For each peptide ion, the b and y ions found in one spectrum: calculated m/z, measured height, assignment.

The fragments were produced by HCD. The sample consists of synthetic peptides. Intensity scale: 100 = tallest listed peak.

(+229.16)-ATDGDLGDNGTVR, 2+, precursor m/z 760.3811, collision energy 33
(175.1190,36) <y1>
(274.1874,6) <y2>
(301.2073,31) <b1>
(402.2550,10) <b2>
(432.2565,8) <y4>
(517.2819,70) <b3>
(546.2994,100) <y5>
(574.3034,5) <b4>
(661.3264,3) <y6>
(689.3303,70) <b5>
(718.3478,7) <y7>
(802.4144,14) <b6>
(831.4319,53) <y8>
(859.4359,7) <b7>
(946.4589,2) <y9>
(974.4628,46) <b8>
(1003.4803,41) <y10>
(1088.5057,4) <b9>
(1118.5072,5) <y11>
(1145.5272,4) <b10>
(1219.5549,13) <y12>
(1246.5750,5) <b11>

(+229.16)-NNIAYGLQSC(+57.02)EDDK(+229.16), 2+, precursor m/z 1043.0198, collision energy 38
(344.2131,33) <b1>
(376.2757,100) <y1>
(458.2561,71) <b2>
(491.3027,37) <y2>
(571.3401,43) <b3>
(642.3773,46) <b4>
(735.3722,7) <y4>
(805.4406,17) <b5>
(862.4620,17) <b6>
(895.4029,7) <y5>
(975.5461,5) <b7>
(982.4349,16) <y6>
(1110.4935,5) <y7>
(1280.5990,8) <y9>
(1514.6995,4) <y11>

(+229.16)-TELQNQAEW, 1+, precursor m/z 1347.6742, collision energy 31
(331.2179,18) <b1>
(460.2605,77) <b2>
(573.3445,65) <b3>
(701.4031,80) <b4>
(815.4460,69) <b5>
(943.5046,100) <b6>
(1014.5417,75) <b7>
(1143.5844,76) <b8>

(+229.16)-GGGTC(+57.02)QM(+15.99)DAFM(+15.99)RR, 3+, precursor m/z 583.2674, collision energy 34
(166.1137,4) <y2++>
(175.1190,25) <y1>
(313.1656,2) <y4++>
(348.6841,100) <y5++>
(401.2346,6) <b3>
(406.1976,6) <y6++>
(502.2823,29) <b4>
(662.3129,18) <b5>
(787.3416,2) <b12++>
(790.3715,10) <b6>
(1052.4338,10) <b8>

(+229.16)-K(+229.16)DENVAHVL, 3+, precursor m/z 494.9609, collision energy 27
(231.1703,12) <y2>
(351.7312,5) <b2++>
(368.2292,5) <y3>
(473.2739,6) <b4++>
(522.8081,13) <b5++>
(558.3267,100) <b6++>
(626.8561,61) <b7++>
(676.3903,1) <b8++>
(1115.6461,2) <b6>

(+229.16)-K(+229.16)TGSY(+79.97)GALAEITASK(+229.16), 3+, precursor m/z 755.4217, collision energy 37
(294.2177,7) <b1++>
(344.7415,6) <b2++>
(373.2523,6) <b3++>
(376.2757,23) <y1>
(416.7683,7) <b4++>
(463.3078,52) <y2>
(534.3448,54) <y3>
(538.2831,7) <b5++>
(566.7938,26) <b6++>
(587.4281,8) <b1>
(602.3124,93) <b7++>
(635.3926,100) <y4>
(658.8544,83) <b8++>
(688.4758,3) <b2>
(694.3730,57) <b9++>
(748.4766,35) <y5>
(758.8943,73) <b10++>
(815.4363,11) <b11++>
(832.5293,2) <b4>
(865.9601,1) <b12++>
(877.5192,22) <y6>
(948.5563,22) <y7>
(1061.6404,4) <y8>
(1075.5590,1) <b5>
(1189.6990,2) <y10>
(1203.6176,5) <b7>
(1316.7015,2) <b8>
(1516.7812,3) <b10>

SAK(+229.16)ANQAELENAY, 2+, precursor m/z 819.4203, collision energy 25
(182.0812,2) <y1>
(253.1183,5) <y2>
(367.1612,12) <y3>
(450.7587,3) <b7++>
(496.2038,6) <y4>
(515.2800,16) <b8++>
(516.3343,8) <b3>
(571.8220,20) <b9++>
(587.3714,7) <b4>
(609.2878,6) <y5>
(636.3433,25) <b10++>
(693.3647,26) <b11++>
(701.4144,9) <b5>
(728.8833,100) <b12++>
(738.3304,2) <y6>
(829.4730,14) <b6>
(900.5101,21) <b7>
(1029.5526,33) <b8>
(1142.6367,25) <b9>
(1271.6793,29) <b10>